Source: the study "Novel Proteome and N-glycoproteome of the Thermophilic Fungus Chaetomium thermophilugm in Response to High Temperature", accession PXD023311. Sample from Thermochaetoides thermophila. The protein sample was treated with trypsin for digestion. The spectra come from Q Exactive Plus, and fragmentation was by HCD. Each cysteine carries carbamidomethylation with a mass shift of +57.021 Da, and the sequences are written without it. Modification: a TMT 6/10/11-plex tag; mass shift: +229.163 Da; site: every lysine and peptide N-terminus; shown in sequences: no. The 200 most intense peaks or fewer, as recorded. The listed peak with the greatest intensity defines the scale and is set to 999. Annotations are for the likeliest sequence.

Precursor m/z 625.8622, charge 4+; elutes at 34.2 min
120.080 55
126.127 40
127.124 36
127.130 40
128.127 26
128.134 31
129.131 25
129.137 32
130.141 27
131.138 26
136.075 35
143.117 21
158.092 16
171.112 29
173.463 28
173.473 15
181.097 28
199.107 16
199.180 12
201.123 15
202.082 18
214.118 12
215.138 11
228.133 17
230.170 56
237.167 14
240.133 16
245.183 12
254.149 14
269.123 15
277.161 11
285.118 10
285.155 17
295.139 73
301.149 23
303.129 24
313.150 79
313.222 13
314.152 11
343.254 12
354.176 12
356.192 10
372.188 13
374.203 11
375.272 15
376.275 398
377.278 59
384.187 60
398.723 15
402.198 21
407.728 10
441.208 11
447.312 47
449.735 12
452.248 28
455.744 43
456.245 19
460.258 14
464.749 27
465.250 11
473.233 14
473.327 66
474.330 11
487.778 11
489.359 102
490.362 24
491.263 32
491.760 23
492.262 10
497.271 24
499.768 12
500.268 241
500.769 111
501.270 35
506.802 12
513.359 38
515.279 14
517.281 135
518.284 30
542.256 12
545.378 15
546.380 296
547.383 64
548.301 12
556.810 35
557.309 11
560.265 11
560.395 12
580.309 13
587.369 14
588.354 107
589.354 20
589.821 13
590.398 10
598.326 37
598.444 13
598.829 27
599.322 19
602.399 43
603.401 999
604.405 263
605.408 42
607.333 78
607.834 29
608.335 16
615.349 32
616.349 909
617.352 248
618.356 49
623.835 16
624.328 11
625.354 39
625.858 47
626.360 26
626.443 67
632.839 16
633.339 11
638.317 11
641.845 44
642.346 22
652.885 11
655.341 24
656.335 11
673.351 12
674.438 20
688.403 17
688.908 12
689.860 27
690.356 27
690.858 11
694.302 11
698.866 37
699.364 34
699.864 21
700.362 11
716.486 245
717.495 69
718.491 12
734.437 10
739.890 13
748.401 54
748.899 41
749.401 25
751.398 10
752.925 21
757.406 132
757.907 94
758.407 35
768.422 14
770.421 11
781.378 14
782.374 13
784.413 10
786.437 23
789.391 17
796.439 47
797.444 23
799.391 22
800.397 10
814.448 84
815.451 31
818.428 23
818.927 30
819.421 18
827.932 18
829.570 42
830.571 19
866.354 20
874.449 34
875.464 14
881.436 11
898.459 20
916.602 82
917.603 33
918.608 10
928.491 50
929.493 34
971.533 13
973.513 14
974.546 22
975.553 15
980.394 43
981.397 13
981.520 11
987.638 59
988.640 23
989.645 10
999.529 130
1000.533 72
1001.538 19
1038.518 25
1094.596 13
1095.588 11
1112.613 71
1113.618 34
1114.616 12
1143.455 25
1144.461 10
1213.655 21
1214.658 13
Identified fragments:
376.275	y1
489.359	y2
245.183	y2++
546.380	y3
603.401	y4
716.486	y5
829.570	y6
916.602	y7
987.638	y8
460.258	b2
517.281	b3
616.349	b4
814.448	b6
928.491	b7
999.529	b8
1112.613	b9
1213.655	b10
796.439	b6-H2O
981.520	b8-H2O
1094.596	b9-H2O
588.354	a4
971.533	a8
143.117	internal-VA-CO
171.112	internal-VA
181.097	internal-PT-H2O
199.107	internal-PT
201.123	internal-SL
202.082	internal-SN
214.118	internal-NV
215.138	internal-LT
228.133	internal-LGG
254.149	internal-GVP
285.118	internal-TSN-H2O
285.155	internal-NVA
295.139	internal-PTN-H2O
301.149	internal-SNV
303.129	internal-TSN
313.150	internal-PTN
372.188	internal-SNVA
384.187	internal-PTNA
402.198	internal-TSNV
497.271	internal-PTNAL
230.170	cleaved tag
126.127	reporter ion
127.124	reporter ion
127.130	reporter ion
128.127	reporter ion
128.134	reporter ion
129.131	reporter ion
129.137	reporter ion
130.141	reporter ion
131.138	reporter ion
314.152	internal-PTN isotope
377.278	y1 isotope
490.362	y2 isotope
518.284	b3 isotope
547.383	y3 isotope
589.354	a4 isotope
604.405	y4 isotope
605.408	y4 2nd isotope
617.352	b4 isotope
618.356	b4 2nd isotope
717.495	y5 isotope
797.444	b6-H2O isotope
815.451	b6 isotope
830.571	y6 isotope
917.603	y7 isotope
918.608	y7 2nd isotope
929.493	b7 isotope
988.640	y8 isotope
989.645	y8 2nd isotope
1000.533	b8 isotope
1001.538	b8 2nd isotope
1113.618	b9 isotope
1114.616	b9 2nd isotope
1214.658	b10 isotope
Best hit: ETGVPTNALTSNVASLLGGIK (prob. 99%)
Modifications: only the fixed ones; Monoisotopic mass: 2499.4314 Da; Intensity explained: 65%; Bond coverage: 16 of 20; Source protein: Uncharacterized protein (CTHT_0062650, G0SE67); Location: 542-562; Precursor neutral mass: 2499.420 Da; Residues whose order the peaks leave open: E1-T2, P5-T6, S11-V13